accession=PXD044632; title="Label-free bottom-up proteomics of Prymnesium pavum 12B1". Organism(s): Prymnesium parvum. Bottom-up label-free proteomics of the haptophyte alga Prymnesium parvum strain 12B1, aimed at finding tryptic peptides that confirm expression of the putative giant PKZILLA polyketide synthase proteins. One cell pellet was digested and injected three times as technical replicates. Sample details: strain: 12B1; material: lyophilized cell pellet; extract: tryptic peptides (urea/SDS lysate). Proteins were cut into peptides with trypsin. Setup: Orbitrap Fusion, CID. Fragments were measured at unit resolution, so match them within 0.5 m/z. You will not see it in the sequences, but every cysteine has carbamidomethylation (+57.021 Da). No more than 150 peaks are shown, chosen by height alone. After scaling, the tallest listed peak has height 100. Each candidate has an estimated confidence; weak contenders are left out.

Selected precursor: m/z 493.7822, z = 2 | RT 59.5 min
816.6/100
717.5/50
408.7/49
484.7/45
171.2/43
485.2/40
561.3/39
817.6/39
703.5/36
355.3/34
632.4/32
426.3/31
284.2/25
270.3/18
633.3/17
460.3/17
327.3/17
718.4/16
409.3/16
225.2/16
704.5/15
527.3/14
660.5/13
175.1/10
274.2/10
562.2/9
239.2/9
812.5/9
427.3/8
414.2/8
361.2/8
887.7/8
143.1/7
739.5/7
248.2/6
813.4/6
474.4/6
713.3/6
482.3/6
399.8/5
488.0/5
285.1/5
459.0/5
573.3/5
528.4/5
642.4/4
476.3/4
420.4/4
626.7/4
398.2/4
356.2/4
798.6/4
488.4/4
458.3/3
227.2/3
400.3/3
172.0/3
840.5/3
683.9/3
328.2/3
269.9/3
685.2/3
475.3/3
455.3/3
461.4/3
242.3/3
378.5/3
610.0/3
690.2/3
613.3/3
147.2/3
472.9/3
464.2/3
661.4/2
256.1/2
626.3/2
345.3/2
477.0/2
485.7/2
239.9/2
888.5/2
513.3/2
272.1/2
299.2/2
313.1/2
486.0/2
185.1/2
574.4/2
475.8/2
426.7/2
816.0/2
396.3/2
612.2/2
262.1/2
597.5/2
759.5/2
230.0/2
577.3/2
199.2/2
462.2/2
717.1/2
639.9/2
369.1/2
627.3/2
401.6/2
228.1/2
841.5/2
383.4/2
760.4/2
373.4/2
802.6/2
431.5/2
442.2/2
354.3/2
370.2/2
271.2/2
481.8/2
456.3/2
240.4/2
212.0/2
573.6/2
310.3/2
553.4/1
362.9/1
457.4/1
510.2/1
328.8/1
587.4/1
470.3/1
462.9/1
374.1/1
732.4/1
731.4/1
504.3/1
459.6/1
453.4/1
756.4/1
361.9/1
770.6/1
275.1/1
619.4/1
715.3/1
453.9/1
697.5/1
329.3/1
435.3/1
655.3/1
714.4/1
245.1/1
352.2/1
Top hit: GLLAATDAVR
Confidence: near certain, 99%
Also possible: nothing close
PTMs: none
Elemental formula: C42H75N13O14
Precursor error: -5.9 ppm
Explained intensity: 57%
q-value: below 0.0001
Protein: Guanylate cyclase domain-containing protein (AB1Y20_005668, A0AB34J4U1)
Position in protein: 494-503
Neutral mass: 985.550 Da
Ion assignments: 143.1 -> a2 | 171.2 -> b2 | 175.1 -> y1 | 274.2 -> y2 | 284.2 -> b3 | 327.3 -> a4 | 345.3 -> y3 | 355.3 -> b4 | 356.2 -> b4 13C | 408.7 -> y8++ | 426.3 -> b5 | 460.3 -> y4 | 461.4 -> y4 13C | 484.7 -> parent-H2O++ | 527.3 -> b6 | 528.4 -> b6 13C | 561.3 -> y5 | 562.2 -> y5 13C | 632.4 -> y6 | 633.3 -> y6 13C | 642.4 -> b7 | 703.5 -> y7 | 704.5 -> y7 13C | 713.3 -> b8 | 714.4 -> b8 13C | 798.6 -> y8-H2O | 812.5 -> b9 | 816.6 -> y8 | 817.6 -> y8 13C